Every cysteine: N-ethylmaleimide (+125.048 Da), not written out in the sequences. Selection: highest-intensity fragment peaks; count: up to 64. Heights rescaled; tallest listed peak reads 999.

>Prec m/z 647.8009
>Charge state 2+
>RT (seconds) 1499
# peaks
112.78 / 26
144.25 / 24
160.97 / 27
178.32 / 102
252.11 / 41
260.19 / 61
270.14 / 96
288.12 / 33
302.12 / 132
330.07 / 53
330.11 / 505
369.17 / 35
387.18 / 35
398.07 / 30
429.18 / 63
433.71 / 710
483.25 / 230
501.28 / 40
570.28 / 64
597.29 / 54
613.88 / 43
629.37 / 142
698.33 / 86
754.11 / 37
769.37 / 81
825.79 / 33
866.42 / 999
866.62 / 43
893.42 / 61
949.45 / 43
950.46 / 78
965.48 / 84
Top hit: TCVPAQHNSGR
Estimated confidence: 99%
Competing matches: nothing close
Mods: only the fixed ones; Calculated mass: 1293.5884 Da; Precursor mass error: -0.9 ppm; Explained intensity: 73%; Cleavages seen: 5 of 10; Precursor neutral mass: 1293.587 Da; Specificity: one end was not made by the enzyme; Stretches of unproven order: T1-C2, H7-R11
Peak labels:
| m/z | ion |
|---|---|
| 252.11 | internal HN |
| 302.12 | a(2) |
| 330.11 | b(2) |
| 429.18 | b(3) |
| 433.71 | y(8) 2+ |
| 483.25 | y(9) 2+ |
| 570.28 | y(5) |
| 698.33 | y(6) |
| 769.37 | y(7) |
| 866.42 | y(8) |
| 965.48 | y(9) |

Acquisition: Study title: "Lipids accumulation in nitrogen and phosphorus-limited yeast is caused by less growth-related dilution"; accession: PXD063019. Organisms in this study: Yarrowia lipolytica and Rhodotorula toruloides. Sample conditions: strain: IFO0880; material: cells; method: label-free data-dependent acquisition, Orbitrap Fusion Lumos. Proteins were cut into peptides with trypsin. Acquired with HCD fragmentation.